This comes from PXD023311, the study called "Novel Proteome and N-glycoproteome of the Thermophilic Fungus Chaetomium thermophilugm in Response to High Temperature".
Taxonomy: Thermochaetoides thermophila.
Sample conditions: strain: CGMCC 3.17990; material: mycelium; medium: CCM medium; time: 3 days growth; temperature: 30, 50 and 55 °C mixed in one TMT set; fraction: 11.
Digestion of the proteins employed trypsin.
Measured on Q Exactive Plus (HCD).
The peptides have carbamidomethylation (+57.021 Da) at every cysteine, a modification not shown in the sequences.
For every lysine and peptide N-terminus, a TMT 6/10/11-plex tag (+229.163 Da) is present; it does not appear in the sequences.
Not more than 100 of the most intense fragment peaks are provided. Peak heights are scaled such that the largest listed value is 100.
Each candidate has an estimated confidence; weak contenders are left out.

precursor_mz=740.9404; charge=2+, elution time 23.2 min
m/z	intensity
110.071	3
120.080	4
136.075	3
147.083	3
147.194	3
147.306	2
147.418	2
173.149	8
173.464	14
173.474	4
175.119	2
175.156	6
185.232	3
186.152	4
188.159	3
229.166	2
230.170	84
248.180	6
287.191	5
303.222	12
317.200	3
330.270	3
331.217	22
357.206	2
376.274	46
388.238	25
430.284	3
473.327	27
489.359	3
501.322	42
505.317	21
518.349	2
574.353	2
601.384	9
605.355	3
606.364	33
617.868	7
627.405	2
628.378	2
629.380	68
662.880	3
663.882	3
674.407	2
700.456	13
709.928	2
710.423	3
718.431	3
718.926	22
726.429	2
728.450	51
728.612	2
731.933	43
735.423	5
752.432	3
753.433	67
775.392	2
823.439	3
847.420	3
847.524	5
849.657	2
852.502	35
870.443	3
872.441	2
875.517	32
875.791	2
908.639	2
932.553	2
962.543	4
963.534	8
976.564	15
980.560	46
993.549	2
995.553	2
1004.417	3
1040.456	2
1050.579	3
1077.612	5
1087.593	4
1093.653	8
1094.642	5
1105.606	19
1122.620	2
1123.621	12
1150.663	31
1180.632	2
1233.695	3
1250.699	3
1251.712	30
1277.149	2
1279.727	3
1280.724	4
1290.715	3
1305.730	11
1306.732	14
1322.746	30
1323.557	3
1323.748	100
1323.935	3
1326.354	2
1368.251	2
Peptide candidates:
#1 TGIQVFTEK	99%
Formula: C62[13C]8H115N13[15N]2O19 | Calculated monoisotopic mass: 1479.8703 Da | Error: -2.7 ppm | Intensity explained: 65% | Cleavages seen: 8 of 8 | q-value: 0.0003 | Species: Chaetomium thermophilum
Fragment annotation:
m/z 230.170: cleaved tag
m/z 629.380: b_4
m/z 753.433: y_4
m/z 728.450: b_5
m/z 376.274: y_1
m/z 980.560: y_6
m/z 731.933: parent-H2O^2
m/z 501.322: b_3
m/z 852.502: y_5
m/z 606.364: y_3
m/z 875.517: b_6
m/z 1150.663: y_8
m/z 473.327: a_3
m/z 388.238: b_2
m/z 331.217: b_1
m/z 505.317: y_2
m/z 1105.606: b_8
m/z 976.564: b_7
m/z 700.456: a_5
m/z 303.222: a_1
m/z 601.384: a_4
m/z 1093.653: y_7
m/z 963.534: y_6-NH3
m/z 1077.612: a_8
m/z 847.524: a_6
m/z 735.423: y_4-H2O
m/z 1087.593: b_8-H2O
m/z 120.080: imm F
m/z 962.543: y_6-H2O